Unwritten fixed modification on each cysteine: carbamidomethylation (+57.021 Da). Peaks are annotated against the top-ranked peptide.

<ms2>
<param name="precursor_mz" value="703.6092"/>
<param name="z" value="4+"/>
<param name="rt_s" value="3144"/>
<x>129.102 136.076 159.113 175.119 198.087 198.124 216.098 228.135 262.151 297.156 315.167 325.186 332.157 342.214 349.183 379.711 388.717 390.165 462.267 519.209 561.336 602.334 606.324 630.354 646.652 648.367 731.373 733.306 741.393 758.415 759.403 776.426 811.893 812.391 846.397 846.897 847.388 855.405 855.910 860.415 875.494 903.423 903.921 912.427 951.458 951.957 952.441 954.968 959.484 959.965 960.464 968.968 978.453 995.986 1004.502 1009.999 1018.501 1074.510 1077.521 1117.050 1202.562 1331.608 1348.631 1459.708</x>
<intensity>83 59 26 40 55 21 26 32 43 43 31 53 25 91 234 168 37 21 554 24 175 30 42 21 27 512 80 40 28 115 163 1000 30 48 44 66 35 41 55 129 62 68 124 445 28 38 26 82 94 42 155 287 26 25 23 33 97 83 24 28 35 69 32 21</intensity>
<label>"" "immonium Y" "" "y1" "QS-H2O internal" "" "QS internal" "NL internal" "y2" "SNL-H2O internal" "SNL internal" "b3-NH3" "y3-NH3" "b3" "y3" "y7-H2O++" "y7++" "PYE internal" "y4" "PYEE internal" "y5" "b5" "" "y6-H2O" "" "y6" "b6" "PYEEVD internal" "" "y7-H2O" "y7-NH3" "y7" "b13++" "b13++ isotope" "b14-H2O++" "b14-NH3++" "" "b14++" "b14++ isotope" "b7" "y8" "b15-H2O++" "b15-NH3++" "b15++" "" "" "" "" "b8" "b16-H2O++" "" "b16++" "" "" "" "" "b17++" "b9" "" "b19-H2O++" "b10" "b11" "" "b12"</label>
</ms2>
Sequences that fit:
#1 KVNPYEEVDQEKYSNLVQSVLSSR (prob. 0.99)
PTMs: none | Theoretical neutral mass: 2810.4087 Da | Precursor error: -0.3 ppm | Bonds covered: 20 of 23 | Taxon: Homo sapiens | Neutral mass: 2810.408 Da | Residues the ladder does not order: K1-N3, P4-Y5

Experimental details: The biological source of the sample is Homo sapiens. Proteins were subjected to digestion with trypsin. Fragmentation mode: HCD.